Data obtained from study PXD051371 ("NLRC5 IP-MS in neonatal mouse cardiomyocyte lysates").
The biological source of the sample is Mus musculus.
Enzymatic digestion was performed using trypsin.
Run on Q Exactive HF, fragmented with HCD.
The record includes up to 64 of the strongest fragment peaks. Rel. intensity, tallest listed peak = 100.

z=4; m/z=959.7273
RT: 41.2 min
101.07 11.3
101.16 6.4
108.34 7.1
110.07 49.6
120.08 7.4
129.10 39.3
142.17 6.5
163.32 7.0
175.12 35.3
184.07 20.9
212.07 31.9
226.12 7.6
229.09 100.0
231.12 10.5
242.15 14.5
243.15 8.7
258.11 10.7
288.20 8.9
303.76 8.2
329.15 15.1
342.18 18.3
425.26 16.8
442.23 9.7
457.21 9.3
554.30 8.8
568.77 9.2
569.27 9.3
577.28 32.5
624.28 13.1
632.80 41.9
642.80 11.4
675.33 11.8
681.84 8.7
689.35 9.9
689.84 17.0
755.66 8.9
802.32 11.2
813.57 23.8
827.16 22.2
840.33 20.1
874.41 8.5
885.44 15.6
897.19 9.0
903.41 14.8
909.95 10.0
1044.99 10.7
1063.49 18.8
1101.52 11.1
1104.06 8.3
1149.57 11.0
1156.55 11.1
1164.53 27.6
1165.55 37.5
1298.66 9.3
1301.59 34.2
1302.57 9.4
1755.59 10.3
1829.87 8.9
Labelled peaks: 101.07 = imm. Q, 110.07 = imm. H, 120.08 = imm. F, 175.12 = y1, 212.07 = b2-NH3, 229.09 = b2, 242.15 = internal-QL, 243.15 = internal-NK, 258.11 = internal-QE, 288.20 = y2, 329.15 = internal-QEA, 342.18 = b3, 425.26 = y3, 442.23 = internal-IQEA, 457.21 = b4, 554.30 = y4, 568.77 = b10++, 624.28 = b11-NH3++, 632.80 = b11++, 642.80 = y10-NH3++, 689.35 = b12++, 903.41 = y14++, 909.95 = b16++, 1063.49 = y8, 1164.53 = y9, 1165.55 = y29+++, 1301.59 = y10
Assignment: NNIDKLEGDHQLIQEALVFDNKHTNYTMEHIR (strong)
Elemental formula: C166H259N49O54S
Monoisotopic mass: 3834.8748 Da
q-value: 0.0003
From protein: Alpha-actinin-2 (Actn2, Q9JI91)
Protein positions: 690-721
Precursor neutral mass: 3834.880 Da
Stretches of unproven order: K5-H10, I13-A16, L17-V18, F19-K22, N25-M28